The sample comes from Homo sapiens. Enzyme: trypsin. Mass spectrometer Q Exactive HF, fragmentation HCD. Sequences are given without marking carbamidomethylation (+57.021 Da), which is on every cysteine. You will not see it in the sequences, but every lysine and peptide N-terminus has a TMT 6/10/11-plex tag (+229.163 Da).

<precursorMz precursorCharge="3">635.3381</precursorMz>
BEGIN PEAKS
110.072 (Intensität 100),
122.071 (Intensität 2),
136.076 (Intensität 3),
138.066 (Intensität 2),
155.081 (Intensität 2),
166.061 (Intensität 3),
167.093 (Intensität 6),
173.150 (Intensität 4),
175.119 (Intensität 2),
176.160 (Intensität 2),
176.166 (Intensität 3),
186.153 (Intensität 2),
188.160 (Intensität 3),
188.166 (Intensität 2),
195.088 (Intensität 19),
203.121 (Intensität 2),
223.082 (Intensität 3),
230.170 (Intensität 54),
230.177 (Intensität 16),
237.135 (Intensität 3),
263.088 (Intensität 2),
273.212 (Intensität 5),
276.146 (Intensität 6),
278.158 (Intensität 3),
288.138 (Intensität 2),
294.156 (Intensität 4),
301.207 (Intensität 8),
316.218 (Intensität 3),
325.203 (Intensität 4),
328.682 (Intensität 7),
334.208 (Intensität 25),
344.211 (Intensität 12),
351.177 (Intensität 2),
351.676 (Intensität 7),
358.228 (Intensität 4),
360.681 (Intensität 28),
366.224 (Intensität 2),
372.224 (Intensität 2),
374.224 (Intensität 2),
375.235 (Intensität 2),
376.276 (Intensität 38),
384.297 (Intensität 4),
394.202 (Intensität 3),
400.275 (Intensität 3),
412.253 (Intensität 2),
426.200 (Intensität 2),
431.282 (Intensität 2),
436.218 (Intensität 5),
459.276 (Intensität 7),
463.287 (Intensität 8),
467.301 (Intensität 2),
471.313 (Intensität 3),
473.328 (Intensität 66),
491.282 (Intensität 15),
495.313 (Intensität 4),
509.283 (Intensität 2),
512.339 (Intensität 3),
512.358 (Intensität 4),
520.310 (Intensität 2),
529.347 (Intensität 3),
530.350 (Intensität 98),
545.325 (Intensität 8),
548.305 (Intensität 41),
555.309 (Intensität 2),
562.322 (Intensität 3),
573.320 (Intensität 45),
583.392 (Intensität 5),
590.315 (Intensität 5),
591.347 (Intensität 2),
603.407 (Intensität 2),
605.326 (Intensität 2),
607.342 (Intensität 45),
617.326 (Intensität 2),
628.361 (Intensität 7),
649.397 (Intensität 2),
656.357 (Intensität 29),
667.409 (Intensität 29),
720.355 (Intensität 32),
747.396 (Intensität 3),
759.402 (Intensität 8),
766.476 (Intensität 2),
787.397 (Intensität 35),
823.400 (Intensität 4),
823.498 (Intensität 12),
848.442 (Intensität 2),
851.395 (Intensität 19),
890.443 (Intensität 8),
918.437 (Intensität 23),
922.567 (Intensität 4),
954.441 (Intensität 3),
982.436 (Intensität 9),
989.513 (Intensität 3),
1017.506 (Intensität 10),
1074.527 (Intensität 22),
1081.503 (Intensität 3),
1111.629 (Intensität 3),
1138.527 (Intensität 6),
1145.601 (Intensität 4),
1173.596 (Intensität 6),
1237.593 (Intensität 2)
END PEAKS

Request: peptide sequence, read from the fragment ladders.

Precursor (3+) at m/z 635.3381: neutral mass 1902.992 Da.

Take water plus a proton (19.018) as the start and read the y series from the C-terminus:
y1 376.276: +357.258 = K(+229.16)
y2 473.328: +97.052 = P
y3 530.350: +57.022 = G
y4 667.409: +137.059 = H
y5 766.476: +99.067 = V
y6 823.498: +57.022 = G
y7 922.567: +99.069 = V
Between the last y ion and the whole peptide (MH+): 981.43 = a gap that this step does not resolve

b series from the N-terminal end, starting value H+ (1.007):
b1 301.207: +300.200 = A with the terminal +229.16
b2 358.228: +57.021 = G
b3 459.276: +101.048 = T
b4 573.320: +114.044 = N
b5 720.355: +147.035 = M(+15.99)
b6 851.395: +131.040 = M
b7 982.436: +131.041 = M
b8 1081.503: +99.067 = V
b9 1138.527: +57.024 = G
b10 1237.593: +99.066 = V

Matched to AGTNM(+15.99)MMVGVHGPK, 1902.988 Da calc.

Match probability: 0.99
What each peak is: 376.276: y1; 473.328: y2; 530.350: y3; 667.409: y4; 334.208: y4++; 766.476: y5; 823.498: y6; 412.253: y6++; 922.567: y7; 301.207: b1; 358.228: b2; 459.276: b3; 573.320: b4; 720.355: b5; 851.395: b6; 982.436: b7; 1081.503: b8; 1138.527: b9; 1237.593: b10; 512.339: y3-H2O; 649.397: y4-H2O; 555.309: b4-H2O; 656.357: b5-CH4SO; 787.397: b6-CH4SO; 918.437: b7-CH4SO; 1017.506: b8-CH4SO; 1074.527: b9-CH4SO; 1173.596: b10-CH4SO; 273.212: a1; 431.282: a3; 545.325: a4; 823.400: a6; 954.441: a7; 155.081: int(GP); 167.093: int(HG-CO); 195.088: int(HG); 237.135: int(VH); 263.088: int(MM); 288.138: int(MVG); 294.156: int(GVH); 351.177: int(GVHG); 110.072: imm H; 230.170: intact tag